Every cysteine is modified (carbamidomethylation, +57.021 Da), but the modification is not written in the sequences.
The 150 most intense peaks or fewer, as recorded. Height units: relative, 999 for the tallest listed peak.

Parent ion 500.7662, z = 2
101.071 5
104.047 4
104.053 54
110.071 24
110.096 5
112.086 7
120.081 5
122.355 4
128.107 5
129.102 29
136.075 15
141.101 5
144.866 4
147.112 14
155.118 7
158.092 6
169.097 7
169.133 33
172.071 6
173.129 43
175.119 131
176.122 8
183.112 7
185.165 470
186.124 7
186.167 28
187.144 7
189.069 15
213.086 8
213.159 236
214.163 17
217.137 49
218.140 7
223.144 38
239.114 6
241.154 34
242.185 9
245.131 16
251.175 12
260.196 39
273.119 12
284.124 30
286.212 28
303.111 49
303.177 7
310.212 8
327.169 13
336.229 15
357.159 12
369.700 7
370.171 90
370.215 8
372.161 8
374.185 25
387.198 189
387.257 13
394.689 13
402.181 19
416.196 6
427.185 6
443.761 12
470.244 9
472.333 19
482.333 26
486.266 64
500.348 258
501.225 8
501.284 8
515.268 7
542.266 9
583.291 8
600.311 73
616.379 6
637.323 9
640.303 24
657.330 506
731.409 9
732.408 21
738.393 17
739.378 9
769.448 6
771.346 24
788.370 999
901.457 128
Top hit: VLMGNVPDR [firm]
Molecular formula: C42H73N13O13S | Share of listed intensity explained: 77% | Measured neutral mass: 999.518 Da | Order not shown by the fragments: P7-D8
Interpreted peaks: {"788.370": "y7", "657.330": "y6", "185.165": "a2", "213.159": "b2", "387.198": "y3", "175.119": "y1", "901.457": "y8", "370.171": "y3-NH3", "600.311": "y5", "486.266": "y4", "104.053": "immonium M", "303.111": "internal MGN", "217.137": "internal LM-CO", "186.167": "a2 iso1", "771.346": "y7-NH3", "640.303": "y6-NH3", "402.181": "internal MGNV", "214.163": "b2 iso1", "245.131": "internal LM", "189.069": "internal MG", "394.689": "y7^2", "273.119": "y2-NH3", "213.086": "internal PD", "176.122": "y1 iso1", "218.140": "internal LM-CO iso1", "515.268": "b5", "112.086": "immonium R-NH3", "172.071": "internal GN", "416.196": "internal LMGN", "158.092": "y1-NH3"}

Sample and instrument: Cleaved with trypsin. MS used: Orbitrap Fusion Lumos.